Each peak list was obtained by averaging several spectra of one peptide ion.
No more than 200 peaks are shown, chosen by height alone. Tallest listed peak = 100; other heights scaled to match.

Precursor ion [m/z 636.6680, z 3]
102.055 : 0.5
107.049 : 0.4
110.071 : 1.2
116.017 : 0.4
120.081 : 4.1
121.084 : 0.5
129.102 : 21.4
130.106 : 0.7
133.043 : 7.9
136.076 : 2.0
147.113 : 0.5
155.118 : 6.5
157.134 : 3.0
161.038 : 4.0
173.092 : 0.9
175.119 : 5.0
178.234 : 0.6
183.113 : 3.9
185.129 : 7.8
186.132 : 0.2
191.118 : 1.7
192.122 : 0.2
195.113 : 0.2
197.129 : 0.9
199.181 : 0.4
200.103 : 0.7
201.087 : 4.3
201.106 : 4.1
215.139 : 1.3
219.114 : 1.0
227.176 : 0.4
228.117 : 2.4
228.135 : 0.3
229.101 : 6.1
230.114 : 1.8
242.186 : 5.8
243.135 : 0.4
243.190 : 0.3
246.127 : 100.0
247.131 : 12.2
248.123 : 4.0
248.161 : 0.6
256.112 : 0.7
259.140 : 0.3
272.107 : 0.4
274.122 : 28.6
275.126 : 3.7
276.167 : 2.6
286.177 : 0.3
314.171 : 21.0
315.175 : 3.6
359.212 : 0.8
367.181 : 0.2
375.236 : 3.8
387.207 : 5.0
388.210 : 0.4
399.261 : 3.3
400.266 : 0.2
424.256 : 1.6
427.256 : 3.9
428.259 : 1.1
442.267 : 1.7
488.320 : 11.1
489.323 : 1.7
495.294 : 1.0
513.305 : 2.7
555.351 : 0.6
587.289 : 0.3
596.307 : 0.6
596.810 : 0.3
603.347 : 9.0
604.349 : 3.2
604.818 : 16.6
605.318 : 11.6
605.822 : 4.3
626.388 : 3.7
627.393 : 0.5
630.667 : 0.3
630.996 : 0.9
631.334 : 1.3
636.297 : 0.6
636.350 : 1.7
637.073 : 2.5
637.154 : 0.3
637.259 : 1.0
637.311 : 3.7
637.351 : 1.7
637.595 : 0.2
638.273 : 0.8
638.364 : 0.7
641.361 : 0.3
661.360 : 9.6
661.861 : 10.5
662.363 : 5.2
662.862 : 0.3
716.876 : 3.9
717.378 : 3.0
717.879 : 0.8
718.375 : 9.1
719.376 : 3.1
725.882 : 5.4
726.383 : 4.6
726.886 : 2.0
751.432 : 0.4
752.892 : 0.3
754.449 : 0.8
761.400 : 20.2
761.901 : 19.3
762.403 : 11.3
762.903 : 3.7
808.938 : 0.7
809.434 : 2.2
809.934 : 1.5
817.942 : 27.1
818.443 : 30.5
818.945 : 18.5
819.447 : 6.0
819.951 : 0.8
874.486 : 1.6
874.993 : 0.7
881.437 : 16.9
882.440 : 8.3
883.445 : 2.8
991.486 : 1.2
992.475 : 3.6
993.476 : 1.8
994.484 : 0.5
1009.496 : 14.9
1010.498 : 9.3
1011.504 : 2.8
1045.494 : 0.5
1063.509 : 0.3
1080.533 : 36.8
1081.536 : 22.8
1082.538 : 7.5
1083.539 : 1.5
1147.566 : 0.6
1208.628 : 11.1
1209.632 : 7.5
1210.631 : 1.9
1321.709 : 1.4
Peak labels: 175.119: y1 +R, 276.167: y2 +T, 375.236: y3 +V, 488.320: y4 +I, 603.347: y5 +D, 718.375: y6 +D, 881.437: y7 +Y, 1009.496: y8 +Q, 1080.533: y9 +A, 1208.628: y10 +K, 604.818: y10^2, 1321.709: y11 +I, 661.360: y11^2, 725.882: y12^2 +E, 761.400: y13^2 +A, 817.942: y14^2 +I, 874.486: y15^2 +I, 274.122: b2 +C[+57.0215]I, 387.207: b3 +I, 587.289: b5 +AE, 259.140: y2-NH3, 991.486: y8-H2O, 992.475: y8-NH3, 1063.509: y9-NH3, 596.307: y10-NH3^2, 716.876: y12-H2O^2, 752.892: y13-NH3^2, 808.938: y14-H2O^2, 809.434: y14-NH3^2, 256.112: b2-H2O, 133.043: a1, 246.127: a2, 359.212: a3, 630.667: prec-H2O^3, 630.996: prec-NH3^3, 157.134: int(IA-CO), 173.092: int(AE-CO), 185.129: int(IA), 199.181: int(II-CO), 200.103: int(AQ), 201.087: int(AE), 215.139: int(EI-CO), 227.176: int(II), 242.186: int(IK), 243.135: int(EI), 314.171: int(IAE), 427.256: int(IIAE), 442.267: int(AEIK), 102.055: E immonium, 136.076: Y immonium, 186.132: int(IA) 13C, 243.190: int(IK) 13C, 247.131: a2 13C, 275.126: b2 13C, 315.175: int(IAE) 13C, 388.210: b3 13C, 428.259: int(IIAE) 13C, 489.323: y4 13C, 596.810: y10-NH3^2 13C, 604.349: y5 13C, 605.318: y10^2 13C, 605.822: y10^2 13C2, 631.334: prec-NH3^3 13C, 661.861: y11^2 13C, 662.363: y11^2 13C2, 662.862: y11^2 13C3, 717.378: y12-H2O^2 13C, 717.879: y12-H2O^2 13C2, 719.376: y6 13C, 726.383: y12^2 13C, 726.886: y12^2 13C2, 761.901: y13^2 13C, 762.403: y13^2 13C2, 762.903: y13^2 13C3, 809.934: y14-NH3^2 13C, 818.443: y14^2 13C, 818.945: y14^2 13C2, 819.447: y14^2 13C3, 874.993: y15^2 13C, 882.440: y7 13C, 883.445: y7 13C2, 993.476: y8-NH3 13C, 994.484: y8-NH3 13C2, 1010.498: y8 13C, 1011.504: y8 13C2, 1081.536: y9 13C, 1082.538: y9 13C2, 1083.539: y9 13C3, 1209.632: y10 13C, 1210.631: y10 13C2
Candidates:
* C[+57.0215]IIAEIKAQYDDIVTR	firm, 99%
Elemental formula: C83H138N22O27S

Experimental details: Species: Homo sapiens. Acquired with HCD fragmentation.